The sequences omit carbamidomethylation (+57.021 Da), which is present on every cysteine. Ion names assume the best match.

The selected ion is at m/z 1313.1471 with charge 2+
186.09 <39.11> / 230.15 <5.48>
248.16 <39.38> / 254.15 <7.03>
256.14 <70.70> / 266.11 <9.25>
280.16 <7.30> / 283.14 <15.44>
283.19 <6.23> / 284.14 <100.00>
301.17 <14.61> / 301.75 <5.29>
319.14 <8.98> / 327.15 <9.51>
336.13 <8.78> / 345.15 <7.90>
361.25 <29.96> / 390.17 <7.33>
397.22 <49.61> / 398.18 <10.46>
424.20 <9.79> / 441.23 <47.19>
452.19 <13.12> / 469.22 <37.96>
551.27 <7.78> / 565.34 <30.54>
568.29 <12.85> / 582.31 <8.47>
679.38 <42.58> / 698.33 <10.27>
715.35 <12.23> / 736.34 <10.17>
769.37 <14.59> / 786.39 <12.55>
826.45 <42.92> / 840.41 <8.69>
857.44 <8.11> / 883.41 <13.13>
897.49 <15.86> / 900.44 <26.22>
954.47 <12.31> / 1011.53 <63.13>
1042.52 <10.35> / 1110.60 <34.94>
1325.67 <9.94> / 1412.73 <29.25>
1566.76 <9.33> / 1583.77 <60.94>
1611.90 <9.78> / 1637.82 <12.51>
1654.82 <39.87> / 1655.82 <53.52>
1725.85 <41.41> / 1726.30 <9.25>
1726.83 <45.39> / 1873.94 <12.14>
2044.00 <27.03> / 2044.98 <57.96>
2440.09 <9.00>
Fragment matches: b2 at 186.09, y2-H2O at 230.15, y2 at 248.16, int PW-CO at 256.14, b3-NH3 at 266.11, b3 at 283.14, int PW at 284.14, int GNF at 319.14, y3 at 361.25, int PWL at 397.22, int NPW at 398.18, a4 at 441.23, b4-NH3 at 452.19, b4 at 469.22, y5 at 565.34, int PWLGN at 568.29, b5 at 582.31, y6 at 679.38, b7-NH3 at 736.34, y7 at 826.45, b8-NH3 at 883.41, y8 at 897.49, b8 at 900.44, y9 at 1011.53, b10 at 1042.52, y10 at 1110.60, y12 at 1325.67, y13 at 1412.73, y15-NH3 at 1566.76, y15 at 1583.77, y16-NH3 at 1637.82, y16 at 1654.82, y16+i at 1655.82, y17 at 1725.85, y20 at 2044.00
Candidate: ANPWLGNFAAGNSSQVNAFNGFITK
Confidence in the match: high
Formula: C119H173N33O35; Calculated monoisotopic mass: 2624.2772 Da; Precursor mass error: +0.9 ppm; Matched intensity: 77%; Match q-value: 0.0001; Neutral mass: 2624.280 Da; Residues the ladder does not order: A1-N2, G6-F8, G11-N12, S14-Q15, G21-F22, T24-K25

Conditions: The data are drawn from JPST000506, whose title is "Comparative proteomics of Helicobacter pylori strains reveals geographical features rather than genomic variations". Sample details: organism: Helicobacter pylori. Proteins were subjected to digestion with trypsin.